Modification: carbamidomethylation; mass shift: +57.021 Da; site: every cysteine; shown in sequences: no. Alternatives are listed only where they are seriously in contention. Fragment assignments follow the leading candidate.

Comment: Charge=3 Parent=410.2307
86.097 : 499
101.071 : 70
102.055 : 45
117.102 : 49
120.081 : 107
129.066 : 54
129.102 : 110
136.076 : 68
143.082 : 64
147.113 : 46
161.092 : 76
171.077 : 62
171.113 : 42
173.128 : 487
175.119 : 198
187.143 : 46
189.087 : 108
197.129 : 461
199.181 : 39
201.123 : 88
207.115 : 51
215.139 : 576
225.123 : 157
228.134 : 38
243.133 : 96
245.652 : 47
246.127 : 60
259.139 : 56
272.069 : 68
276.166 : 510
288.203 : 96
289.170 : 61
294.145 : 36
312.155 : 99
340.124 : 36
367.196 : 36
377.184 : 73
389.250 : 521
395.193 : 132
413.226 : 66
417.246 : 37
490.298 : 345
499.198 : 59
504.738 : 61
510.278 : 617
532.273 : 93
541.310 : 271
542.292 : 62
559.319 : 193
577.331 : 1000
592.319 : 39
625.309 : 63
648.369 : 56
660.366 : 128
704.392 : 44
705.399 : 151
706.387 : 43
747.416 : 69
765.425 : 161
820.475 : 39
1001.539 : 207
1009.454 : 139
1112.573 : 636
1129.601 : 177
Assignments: y1+ = 175.119, y2+ = 288.203, y3+ = 417.246, y4+ = 532.273, y5+ = 660.366, y8+ = 1001.539, y9+ = 1129.601, b2+ = 228.134, y9-NH3+ = 1112.573, imm L/I = 86.097, imm Q = 101.071, imm E = 102.055
Proposed sequence: VQNNIKDELR
Match probability: 0.90
PTMs: none | Chemical formula: C51H89N17O18 | Monoisotopic mass: 1227.6571 Da | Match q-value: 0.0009 | Precursor neutral mass: 1227.670 Da | Stretches of unproven order: N3-I5

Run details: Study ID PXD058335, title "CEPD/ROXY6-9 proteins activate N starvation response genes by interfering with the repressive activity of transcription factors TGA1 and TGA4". The origin of the sample is Arabidopsis thaliana. The sample: strain: Col-0; material: root; treatment: biotin 150 µM, 1 h; extract: streptavidin pull-down of biotinylated proteins. Protein digestion was performed with trypsin. The spectra were recorded on Q Exactive HF. Fragment m/z values are singly charged equivalents where a charge could be assigned, and as recorded otherwise.